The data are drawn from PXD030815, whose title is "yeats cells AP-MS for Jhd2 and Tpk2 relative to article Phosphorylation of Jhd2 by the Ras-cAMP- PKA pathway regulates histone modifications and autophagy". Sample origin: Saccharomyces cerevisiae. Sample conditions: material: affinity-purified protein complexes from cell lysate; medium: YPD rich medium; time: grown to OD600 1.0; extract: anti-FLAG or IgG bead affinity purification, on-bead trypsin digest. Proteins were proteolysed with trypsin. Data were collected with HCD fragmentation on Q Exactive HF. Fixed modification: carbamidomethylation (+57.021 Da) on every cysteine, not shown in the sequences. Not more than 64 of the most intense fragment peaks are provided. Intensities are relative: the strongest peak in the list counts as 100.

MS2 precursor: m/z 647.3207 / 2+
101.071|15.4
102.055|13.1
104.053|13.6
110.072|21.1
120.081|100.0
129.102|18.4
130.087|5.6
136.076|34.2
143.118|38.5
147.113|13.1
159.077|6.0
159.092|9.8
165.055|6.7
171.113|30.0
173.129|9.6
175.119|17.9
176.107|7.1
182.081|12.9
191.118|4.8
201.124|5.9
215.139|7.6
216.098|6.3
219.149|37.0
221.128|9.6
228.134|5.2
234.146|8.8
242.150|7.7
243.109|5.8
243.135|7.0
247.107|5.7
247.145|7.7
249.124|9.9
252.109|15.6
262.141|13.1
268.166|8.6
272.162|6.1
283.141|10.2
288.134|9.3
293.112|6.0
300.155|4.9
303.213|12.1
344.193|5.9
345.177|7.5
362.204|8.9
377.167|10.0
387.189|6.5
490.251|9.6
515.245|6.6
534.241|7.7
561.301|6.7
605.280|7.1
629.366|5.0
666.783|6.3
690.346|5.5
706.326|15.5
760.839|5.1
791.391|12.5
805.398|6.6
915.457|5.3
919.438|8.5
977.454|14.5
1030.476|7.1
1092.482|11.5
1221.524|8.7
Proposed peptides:
  FVQNVTDIDDK: 99%
Formula: C56H88N14O21; Theoretical neutral mass: 1292.6248 Da; Precursor error: +1.5 ppm; Matched intensity: 36%; From protein: Cysteine--tRNA ligase (YNL247W, P53852); Specificity: one end was not made by the enzyme; Order not fixed by the main ion series: F1-V2
Explained peaks: F immonium = 120.08 | a2+ = 219.15 | y1-H2O+ = 129.10 | y6+ = 706.33 | Q immonium = 101.07 | y1+ = 147.11 | y2+ = 262.14 | y3+ = 377.17 | y4+ = 490.25 | y8+ = 919.44 | b2+ = 247.15 | y9-NH3+ = 1030.48 | y5+ = 605.28 | y7+ = 805.40 | y9-H2O++ = 515.25 | y1-NH3+ = 130.09